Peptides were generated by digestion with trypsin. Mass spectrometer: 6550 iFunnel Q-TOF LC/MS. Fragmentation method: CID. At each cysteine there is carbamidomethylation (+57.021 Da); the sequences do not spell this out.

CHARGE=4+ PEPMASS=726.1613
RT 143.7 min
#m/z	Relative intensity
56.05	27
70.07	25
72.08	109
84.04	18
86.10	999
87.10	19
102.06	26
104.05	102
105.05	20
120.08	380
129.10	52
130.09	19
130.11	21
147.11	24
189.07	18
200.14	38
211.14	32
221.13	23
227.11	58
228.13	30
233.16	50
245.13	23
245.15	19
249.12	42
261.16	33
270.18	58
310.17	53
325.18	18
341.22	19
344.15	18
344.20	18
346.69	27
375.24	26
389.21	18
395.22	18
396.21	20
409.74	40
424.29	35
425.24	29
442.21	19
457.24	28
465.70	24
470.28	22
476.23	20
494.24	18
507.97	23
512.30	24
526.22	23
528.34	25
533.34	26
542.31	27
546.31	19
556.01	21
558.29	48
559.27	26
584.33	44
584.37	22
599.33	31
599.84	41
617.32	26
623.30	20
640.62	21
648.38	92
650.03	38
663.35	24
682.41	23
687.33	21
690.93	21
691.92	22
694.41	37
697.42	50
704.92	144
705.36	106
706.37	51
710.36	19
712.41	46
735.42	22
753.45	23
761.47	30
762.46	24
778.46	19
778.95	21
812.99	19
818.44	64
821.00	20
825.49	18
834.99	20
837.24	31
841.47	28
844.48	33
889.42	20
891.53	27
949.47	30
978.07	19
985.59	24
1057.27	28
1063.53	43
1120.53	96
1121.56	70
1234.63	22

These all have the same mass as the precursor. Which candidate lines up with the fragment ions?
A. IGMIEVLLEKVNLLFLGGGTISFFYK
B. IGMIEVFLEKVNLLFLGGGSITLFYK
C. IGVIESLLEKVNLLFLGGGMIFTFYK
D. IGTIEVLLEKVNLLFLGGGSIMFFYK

C, IGVIESLLEKVNLLFLGGGMIFTFYK.

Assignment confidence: firm, 99%
Ions assigned:
V immonium	72.08
E-18 immonium	84.04
L/I immonium	86.10
M immonium	104.05
F immonium	120.08
y1-18	129.10
y1-17	130.09
y1	147.11
int LF-28	233.16
int MI	245.13
int LF	261.16
b3	270.18
y2	310.17
y3	457.24
b5	512.30
y4	558.29
b6	599.33
y11^2+	617.32
b12^2+	648.38
y17^3+	650.03
b7-18	694.41
b13^2+	704.92
y5	705.36
b7	712.41
b14^2+	761.47
y6	818.44
b15^2+	834.99
b16^2+	891.53
y7	949.47
y9	1063.53
y10	1120.53